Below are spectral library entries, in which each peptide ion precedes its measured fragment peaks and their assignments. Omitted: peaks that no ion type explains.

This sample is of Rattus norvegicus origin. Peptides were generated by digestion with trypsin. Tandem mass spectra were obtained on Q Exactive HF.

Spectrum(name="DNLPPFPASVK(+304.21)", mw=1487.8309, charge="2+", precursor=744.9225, masses=[120.081, 141.102, 167.118, 169.097, 195.113, 202.082, 212.066, 213.050, 217.133, 230.077, 245.128, 256.129, 305.214, 315.165, 325.150, 342.181, 343.161, 423.186, 439.234, 440.214, 451.320, 510.271, 550.388, 597.302, 637.420, 656.340, 684.335, 708.458, 787.500, 805.510, 952.579, 1049.631, 1146.684], heights=[20, 2, 2, 3, 4, 2, 3, 2, 5, 23, 4, 2, 3, 2, 1, 19, 4, 2, 1, 1, 22, 3, 7, 2, 15, 3, 1, 8, 4, 76, 13, 19, 100], ion=["F immonium", "int PA-CO", "int PP-CO", "int PA", "int PP", "a2", "b2-H2O", "b2-NH3", "int PF-CO", "b2", "int PF", "int PAS", "intact tag", "a3", "b3-H2O", "int PPF", "b3", "b4-NH3", "int PPFP", "b4", "y1", "int PPFPA", "y2", "int PPFPAS", "y3", "a6", "b6", "y4", "y5-H2O", "y5", "y6", "y7", "y8"])
Match confidence: 99%

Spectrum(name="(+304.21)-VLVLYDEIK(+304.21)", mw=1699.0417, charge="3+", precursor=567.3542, masses=[136.076, 185.165, 213.160, 217.082, 227.066, 245.077, 249.160, 251.103, 277.155, 279.097, 305.214, 376.288, 392.182, 404.283, 408.140, 451.320, 489.372, 517.367, 564.404, 588.440, 616.435, 701.524, 729.519, 864.586, 892.582, 1007.610], heights=[53, 1, 1, 1, 1, 15, 6, 5, 3, 12, 3, 5, 5, 24, 3, 19, 2, 56, 2, 8, 100, 3, 55, 1, 2, 6], ion=["Y immonium", "int LV-CO", "int LV", "int DE-CO", "int DE-H2O", "int DE", "int LY-CO", "int YD-CO", "int LY", "int YD", "intact tag", "a1", "int LYD", "b1", "int YDE", "y1", "a2", "b2", "y2", "a3", "b3", "a4", "b4", "a5", "b5", "b6"])
Match confidence: 99%